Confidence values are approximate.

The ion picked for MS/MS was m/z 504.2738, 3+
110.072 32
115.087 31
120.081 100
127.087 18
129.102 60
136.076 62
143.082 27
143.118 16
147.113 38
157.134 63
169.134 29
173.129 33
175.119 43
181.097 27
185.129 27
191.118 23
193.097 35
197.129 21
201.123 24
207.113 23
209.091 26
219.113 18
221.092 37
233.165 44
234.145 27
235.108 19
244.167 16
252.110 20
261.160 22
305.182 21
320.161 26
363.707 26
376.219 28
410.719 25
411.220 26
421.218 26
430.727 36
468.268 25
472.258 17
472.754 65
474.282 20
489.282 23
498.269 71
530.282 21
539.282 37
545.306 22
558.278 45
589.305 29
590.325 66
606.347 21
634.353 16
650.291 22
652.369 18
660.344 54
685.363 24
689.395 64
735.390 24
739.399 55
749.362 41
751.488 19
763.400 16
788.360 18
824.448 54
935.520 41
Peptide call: QPVNHPVSLYAASK (99%)
Elemental formula: C68H107N19O20
Monoisotopic mass: 1509.7940 Da
Error: +3.7 ppm
Share of listed intensity explained: 31%
Cleavages seen: 8 of 13
Neutral mass: 1509.800 Da
Identified fragments:
110.072 32 imm H
115.087 31 ?
120.081 100 ?
127.087 18 ?
129.102 60 y1-H2O
136.076 62 imm Y
143.082 27 ?
143.118 16 ?
147.113 38 y1
157.134 63 ?
169.134 29 ?
173.129 33 ?
175.119 43 ?
181.097 27 ?
185.129 27 ?
191.118 23 ?
193.097 35 ?
197.129 21 ?
201.123 24 ?
207.113 23 ?
209.091 26 b2-NH3
219.113 18 ?
221.092 37 ?
233.165 44 ?
234.145 27 y2
235.108 19 ?
244.167 16 ?
252.110 20 ?
261.160 22 ?
305.182 21 y3
320.161 26 ?
363.707 26 ?
376.219 28 y4
410.719 25 ?
411.220 26 y8-NH3++
421.218 26 b4-H2O
430.727 36 ?
468.268 25 y9++
472.258 17 ?
472.754 65 ?
474.282 20 ?
489.282 23 ?
498.269 71 precursor-H2O+++
530.282 21 ?
539.282 37 y5
545.306 22 ?
558.278 45 b5-H2O
589.305 29 ?
590.325 66 ?
606.347 21 ?
634.353 16 y6-H2O
650.291 22 ?
652.369 18 y6
660.344 54 ?
685.363 24 ?
689.395 64 ?
735.390 24 ?
739.399 55 y7
749.362 41 ?
751.488 19 ?
763.400 16 ?
788.360 18 ?
824.448 54 ?
935.520 41 y9
Likely interfering peptide: GYVVTVQSR (2+, m/z 504.78): y1 175.119, b2 221.092, b3 320.161, y4 489.282, y5 590.325, y6 689.395

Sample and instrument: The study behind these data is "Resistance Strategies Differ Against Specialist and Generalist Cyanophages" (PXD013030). Recorded for this sample: organism: Synechococcus; treatment: cyanophage infection. enzyme=trypsin. MS instrument: Q Exactive | fragmentation: HCD.